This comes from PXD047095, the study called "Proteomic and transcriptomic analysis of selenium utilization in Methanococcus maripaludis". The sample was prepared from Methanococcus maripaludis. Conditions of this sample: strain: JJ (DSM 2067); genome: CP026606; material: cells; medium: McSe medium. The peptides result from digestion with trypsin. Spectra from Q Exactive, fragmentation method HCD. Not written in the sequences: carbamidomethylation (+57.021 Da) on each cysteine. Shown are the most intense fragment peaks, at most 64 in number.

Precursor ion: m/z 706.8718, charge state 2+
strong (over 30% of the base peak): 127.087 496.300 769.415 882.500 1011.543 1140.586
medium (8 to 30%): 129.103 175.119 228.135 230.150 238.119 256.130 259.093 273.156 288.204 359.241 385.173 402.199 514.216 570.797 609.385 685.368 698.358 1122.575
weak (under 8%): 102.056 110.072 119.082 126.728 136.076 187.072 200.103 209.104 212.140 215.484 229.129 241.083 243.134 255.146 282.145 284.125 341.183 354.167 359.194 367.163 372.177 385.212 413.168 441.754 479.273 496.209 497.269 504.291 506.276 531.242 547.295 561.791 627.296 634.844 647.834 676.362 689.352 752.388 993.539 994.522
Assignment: TK(carb)EEICIHALR
Est. probability: 85%
Next best: nothing close
Calculated mass: 1411.7242 Da; Cleavages seen: 9 of 10; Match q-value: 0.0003; Protein: 4-hydroxy-tetrahydrodipicolinate reductase (dapB, Q6LYR5); Position in protein: 201-211
Fragment annotation: 175.119 (y1), 288.204 (y2), 359.241 (y3), 496.300 (y4), 609.385 (y5), 769.415 (y6), 385.212 (y6++), 882.500 (y7), 441.754 (y7++), 1011.543 (y8), 506.276 (y8++), 1140.586 (y9), 570.797 (y9++), 273.156 (b2), 402.199 (b3), 531.242 (b4), 479.273 (y4-NH3), 752.388 (y6-NH3), 993.539 (y8-H2O), 994.522 (y8-NH3), 497.269 (y8-H2O++), 1122.575 (y9-H2O), 561.791 (y9-H2O++), 647.834 (y10-NH3++), 255.146 (b2-H2O), 256.130 (b2-NH3), 385.173 (b3-NH3), 514.216 (b4-NH3), 627.296 (b5-NH3), 698.358 (parent-NH3++), 209.104 (int. HA), 241.083 (int. EE-H2O), 243.134 (int. EI), 259.093 (int. EE), 354.167 (int. EEI-H2O), 372.177 (int. EEI), 102.056 (imm E), 110.072 (imm H)